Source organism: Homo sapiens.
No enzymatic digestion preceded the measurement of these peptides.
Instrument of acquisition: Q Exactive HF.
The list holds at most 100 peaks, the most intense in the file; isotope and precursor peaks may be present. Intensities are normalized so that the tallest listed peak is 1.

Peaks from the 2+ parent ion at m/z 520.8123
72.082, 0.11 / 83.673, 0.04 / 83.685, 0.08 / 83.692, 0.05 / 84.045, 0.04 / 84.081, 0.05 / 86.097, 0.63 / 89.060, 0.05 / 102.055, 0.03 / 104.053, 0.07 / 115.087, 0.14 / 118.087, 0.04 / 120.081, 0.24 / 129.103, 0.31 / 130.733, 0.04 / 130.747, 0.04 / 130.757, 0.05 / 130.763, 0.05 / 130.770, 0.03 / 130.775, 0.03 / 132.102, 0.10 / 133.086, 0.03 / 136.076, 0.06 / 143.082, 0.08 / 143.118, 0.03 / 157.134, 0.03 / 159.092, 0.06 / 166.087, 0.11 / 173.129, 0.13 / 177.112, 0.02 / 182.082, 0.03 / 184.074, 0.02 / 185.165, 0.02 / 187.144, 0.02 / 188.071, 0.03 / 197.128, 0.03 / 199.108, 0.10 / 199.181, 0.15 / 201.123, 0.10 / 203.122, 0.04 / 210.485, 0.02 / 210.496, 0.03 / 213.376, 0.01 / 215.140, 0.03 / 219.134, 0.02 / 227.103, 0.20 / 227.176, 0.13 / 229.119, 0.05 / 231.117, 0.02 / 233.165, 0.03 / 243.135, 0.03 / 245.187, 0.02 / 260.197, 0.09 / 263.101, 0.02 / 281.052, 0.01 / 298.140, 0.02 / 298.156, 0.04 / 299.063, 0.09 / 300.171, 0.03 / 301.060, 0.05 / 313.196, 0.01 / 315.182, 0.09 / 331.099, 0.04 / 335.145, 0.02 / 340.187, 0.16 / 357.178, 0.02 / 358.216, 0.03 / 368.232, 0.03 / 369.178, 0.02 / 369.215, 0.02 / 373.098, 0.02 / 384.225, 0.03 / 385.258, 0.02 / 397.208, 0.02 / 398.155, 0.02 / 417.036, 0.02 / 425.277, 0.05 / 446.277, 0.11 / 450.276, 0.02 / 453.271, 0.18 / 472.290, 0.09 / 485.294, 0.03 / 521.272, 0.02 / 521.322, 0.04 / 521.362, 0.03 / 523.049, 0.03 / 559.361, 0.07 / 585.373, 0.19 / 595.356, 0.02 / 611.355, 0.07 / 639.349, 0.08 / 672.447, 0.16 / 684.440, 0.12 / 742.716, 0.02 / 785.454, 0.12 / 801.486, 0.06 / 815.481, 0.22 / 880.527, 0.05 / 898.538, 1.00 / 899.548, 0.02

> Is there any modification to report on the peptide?
No, none to report.

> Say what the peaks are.
84.045 [E-H2O immonium]; 84.081 [K-NH3 immonium]; 86.097 [L/I immonium]; 102.055 [E immonium]; 115.087 [a2]; 132.102 [y1]; 143.082 [b2]; 159.092 [W immonium]; 260.197 [y2]; 298.140 [int. APE]; 340.187 [int. PEI]; 369.178 [b4]; 446.277 [y3]; 453.271 [int. PEII]; 485.294 [y8++]; 559.361 [y4]; 639.349 [int. PEIIW]; 672.447 [y5]; 801.486 [y6]; 880.527 [y7-H2O]; 898.538 [y7]; 899.548 [y7 isotope]

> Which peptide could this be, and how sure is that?
AAPEIIWKL
Confidence: confident, 99%
Could also be: none

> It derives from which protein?
TATA box-binding protein-associated factor RNA polymerase I subunit A (TAF1A, Q15573), residues 94 to 102.

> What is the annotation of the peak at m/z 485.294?
m/z 485.294 = y8++; the last 8 residues (APEIIWKL), charge 2+.

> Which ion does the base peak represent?
At m/z 898.538: y7, corresponding to the last 7 residues (PEIIWKL), charge 1+.